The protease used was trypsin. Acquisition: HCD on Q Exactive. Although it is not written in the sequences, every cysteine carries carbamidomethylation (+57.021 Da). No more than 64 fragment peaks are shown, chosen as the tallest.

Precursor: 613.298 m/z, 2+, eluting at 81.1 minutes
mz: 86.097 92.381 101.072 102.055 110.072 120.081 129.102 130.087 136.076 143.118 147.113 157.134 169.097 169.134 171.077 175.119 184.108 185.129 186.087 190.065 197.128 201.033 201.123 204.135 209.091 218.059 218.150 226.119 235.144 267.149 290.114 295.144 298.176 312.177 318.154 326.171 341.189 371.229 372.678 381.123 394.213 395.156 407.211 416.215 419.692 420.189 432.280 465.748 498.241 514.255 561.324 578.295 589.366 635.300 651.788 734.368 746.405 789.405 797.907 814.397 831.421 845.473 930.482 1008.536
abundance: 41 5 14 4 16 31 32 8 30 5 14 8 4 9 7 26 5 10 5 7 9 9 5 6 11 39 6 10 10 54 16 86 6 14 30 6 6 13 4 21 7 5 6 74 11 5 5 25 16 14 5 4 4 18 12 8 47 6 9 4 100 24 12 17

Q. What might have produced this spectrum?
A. GCYVGQETLAK
Confidence: 0.99

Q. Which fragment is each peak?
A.
immonium L/I 86.097
immonium Q 101.072
immonium E 102.055
y1-H2O 129.102
y1-NH3 130.087
immonium Y 136.076
y1 147.113
a2 190.065
y2-NH3 201.123
b2 218.059
y2 218.150
b3 381.123
y4 432.280
y5 561.324
y7 746.405
y8 845.473
y9 1008.536

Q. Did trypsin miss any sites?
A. No site was missed.

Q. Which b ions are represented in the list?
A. b2 and b3.

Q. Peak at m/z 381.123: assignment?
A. m/z 381.123 is labelled b3, which refers to the first 3 residues (GCY), charge 1+.